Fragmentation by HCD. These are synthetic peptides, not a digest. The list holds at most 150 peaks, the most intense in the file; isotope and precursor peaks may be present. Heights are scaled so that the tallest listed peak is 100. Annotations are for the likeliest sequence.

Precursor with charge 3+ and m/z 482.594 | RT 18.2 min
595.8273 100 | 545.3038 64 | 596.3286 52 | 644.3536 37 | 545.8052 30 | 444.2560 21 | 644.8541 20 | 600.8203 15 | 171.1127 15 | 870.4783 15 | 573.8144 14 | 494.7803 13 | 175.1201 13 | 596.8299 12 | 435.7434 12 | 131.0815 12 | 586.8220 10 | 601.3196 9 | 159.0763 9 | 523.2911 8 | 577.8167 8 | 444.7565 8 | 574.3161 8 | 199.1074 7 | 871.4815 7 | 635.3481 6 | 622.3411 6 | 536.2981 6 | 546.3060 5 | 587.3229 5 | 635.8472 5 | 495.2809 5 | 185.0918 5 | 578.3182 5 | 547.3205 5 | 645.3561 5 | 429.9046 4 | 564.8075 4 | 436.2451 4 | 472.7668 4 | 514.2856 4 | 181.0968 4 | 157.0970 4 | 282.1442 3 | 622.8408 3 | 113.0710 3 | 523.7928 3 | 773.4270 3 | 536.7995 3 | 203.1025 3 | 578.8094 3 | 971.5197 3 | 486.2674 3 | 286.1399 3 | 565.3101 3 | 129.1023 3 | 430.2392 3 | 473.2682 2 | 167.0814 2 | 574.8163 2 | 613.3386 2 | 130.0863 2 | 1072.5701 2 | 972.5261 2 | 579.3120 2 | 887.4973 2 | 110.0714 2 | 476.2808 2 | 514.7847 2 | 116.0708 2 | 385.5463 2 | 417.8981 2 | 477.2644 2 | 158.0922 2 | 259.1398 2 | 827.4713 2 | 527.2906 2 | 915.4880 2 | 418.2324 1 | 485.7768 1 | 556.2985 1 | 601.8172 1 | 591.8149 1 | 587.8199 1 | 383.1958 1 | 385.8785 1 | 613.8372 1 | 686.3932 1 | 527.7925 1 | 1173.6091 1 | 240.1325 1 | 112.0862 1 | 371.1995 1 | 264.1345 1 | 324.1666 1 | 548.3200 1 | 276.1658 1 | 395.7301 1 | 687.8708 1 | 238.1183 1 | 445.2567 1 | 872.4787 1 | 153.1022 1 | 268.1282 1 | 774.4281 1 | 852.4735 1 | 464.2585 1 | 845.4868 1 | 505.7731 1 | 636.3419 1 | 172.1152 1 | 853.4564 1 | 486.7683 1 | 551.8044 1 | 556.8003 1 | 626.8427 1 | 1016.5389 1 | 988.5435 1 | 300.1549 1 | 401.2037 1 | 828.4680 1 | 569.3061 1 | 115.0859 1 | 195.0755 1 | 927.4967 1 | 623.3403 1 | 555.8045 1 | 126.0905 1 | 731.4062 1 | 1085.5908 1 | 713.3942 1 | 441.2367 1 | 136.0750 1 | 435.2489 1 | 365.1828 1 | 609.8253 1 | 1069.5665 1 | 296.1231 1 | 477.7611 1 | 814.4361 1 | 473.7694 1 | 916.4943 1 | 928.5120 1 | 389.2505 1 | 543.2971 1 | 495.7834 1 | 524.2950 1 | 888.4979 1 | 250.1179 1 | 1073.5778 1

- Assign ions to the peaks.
  112.0862  R-NH3 immonium
131.0815  a2
157.0970  internal SP-CO
158.0922  y1-NH3
159.0763  b2
167.0814  internal SP-H2O
171.1127  internal PT-CO
172.1152  internal PT-CO+i
175.1201  y1
181.0968  internal PT-H2O
185.0918  internal SP
199.1074  internal PT
203.1025  internal TT
238.1183  b3-H2O
259.1398  y2-NH3
268.1282  internal SPT-H2O
276.1658  y2
282.1442  internal PTT-H2O
286.1399  internal SPT
300.1549  internal PTT
389.2505  y3
395.7301  y7^2
401.2037  internal PTTT
429.9046  y12^3
430.2392  y12^3+i
435.2489  y8-H2O^2
435.7434  y8-NH3^2
436.2451  y8-NH3^2+i
444.2560  y8^2
444.7565  y8^2+i
445.2567  y8^2+2i
476.2808  y4
485.7768  y9-H2O^2
486.2674  y9-NH3^2
486.7683  y9-NH3^2+i
494.7803  y9^2
495.2809  y9^2+i
495.7834  y9^2+2i
536.2981  y10-H2O^2
536.7995  y10-H2O^2+i
545.3038  y10^2
545.8052  y10^2+i
546.3060  y10^2+2i
547.3205  y5
548.3200  y5+i
586.8220  y11-H2O^2
587.3229  y11-H2O^2+i
587.8199  y11-H2O^2+2i
595.8273  y11^2
596.3286  y11^2+i
596.8299  y11^2+2i
635.3481  y12-H2O^2
635.8472  y12-H2O^2+i
644.3536  y12^2
644.8541  y12^2+i
645.3561  y12^2+2i
686.3932  y6-NH3
687.8708  y13^2
773.4270  y7-NH3
774.4281  y7-NH3+i
870.4783  y8-NH3
871.4815  y8-NH3+i
872.4787  y8-NH3+2i
887.4973  y8
888.4979  y8+i
971.5197  y9-NH3
972.5261  y9-NH3+i
988.5435  y9
1072.5701  y10-NH3
1073.5778  y10-NH3+i

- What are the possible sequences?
  ASPTTTPSRASLTR
Reliability: 0.99